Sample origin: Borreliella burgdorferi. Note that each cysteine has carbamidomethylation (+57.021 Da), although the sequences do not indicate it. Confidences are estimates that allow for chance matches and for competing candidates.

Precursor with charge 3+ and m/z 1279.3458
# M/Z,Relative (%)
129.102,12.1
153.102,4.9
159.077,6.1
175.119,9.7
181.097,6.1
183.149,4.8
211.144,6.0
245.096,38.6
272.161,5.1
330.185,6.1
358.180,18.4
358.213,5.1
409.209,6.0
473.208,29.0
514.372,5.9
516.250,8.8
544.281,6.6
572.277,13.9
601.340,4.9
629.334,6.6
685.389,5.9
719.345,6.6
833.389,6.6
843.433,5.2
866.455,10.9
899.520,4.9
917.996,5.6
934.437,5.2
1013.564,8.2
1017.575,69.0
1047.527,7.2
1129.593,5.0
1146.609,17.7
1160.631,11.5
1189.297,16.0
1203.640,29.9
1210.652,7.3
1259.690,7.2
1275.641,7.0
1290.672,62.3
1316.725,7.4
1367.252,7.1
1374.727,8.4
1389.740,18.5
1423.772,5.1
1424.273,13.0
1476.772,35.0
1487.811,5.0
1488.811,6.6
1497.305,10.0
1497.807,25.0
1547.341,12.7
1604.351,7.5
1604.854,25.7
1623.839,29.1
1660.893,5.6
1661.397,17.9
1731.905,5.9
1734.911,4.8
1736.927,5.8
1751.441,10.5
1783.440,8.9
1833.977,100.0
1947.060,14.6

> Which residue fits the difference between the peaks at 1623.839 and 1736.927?
The peaks are 113.088 apart, matching leucine or isoleucine (L/I) with residue mass 113.084.

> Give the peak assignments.
y1+ +R: 175.119
y4+ +LLI: 514.372
y8+: 1017.575
y9+ +E: 1146.609
y10+ +G: 1203.640
y11+ +S: 1290.672
y12+ +V: 1389.740
y13+ +S: 1476.772
y14+ +F: 1623.839
y15+ +I: 1736.927
y16+ +P: 1833.977
y17+ +L: 1947.060
y22++: 1259.690
y25++ +NTL: 1423.772
y26++ +F: 1497.305
y28++ +DV: 1604.351
y29++ +I: 1660.893
b2+ +TG: 159.077
b3+ +L: 272.161
b5+ +PM[Oxidation]: 516.250
b6+ +I: 629.334
b8+ +DV: 843.433
y9-NH3+: 1129.593
a6+: 601.340
internal LP-CO: 183.149
internal LP: 211.144
internal PM[Oxidation]: 245.096
internal LPM[Oxidation]: 358.180
internal PIF: 358.213
internal PM[Oxidation]ID: 473.208
internal PM[Oxidation]IDV: 572.277
internal PM[Oxidation]IDVF: 719.345
y25++ M+1: 1424.273
y26++ M+1: 1497.807
y28++ M+1: 1604.854
y29++ M+1: 1661.397

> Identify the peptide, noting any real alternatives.
TGLPM[Oxidation]IDVFNTLVESQKLPIFSVSGEPYNELLIR
Chance of being right: 99%

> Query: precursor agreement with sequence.
The theoretical m/z is 1279.3445, which gives an error of +1.0 ppm.

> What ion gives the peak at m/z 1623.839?
The ion y14+ accounts for m/z 1623.839: the last 14 residues (FSVSGEPYNELLIR), charge 1+.

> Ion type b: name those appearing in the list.
b2, b3, b5, b6 and b8.

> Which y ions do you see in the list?
y1, y4, y8, y9, y10, y11, y12, y13, y14, y15, y16, y17, y22, y25, y26, y28 and y29.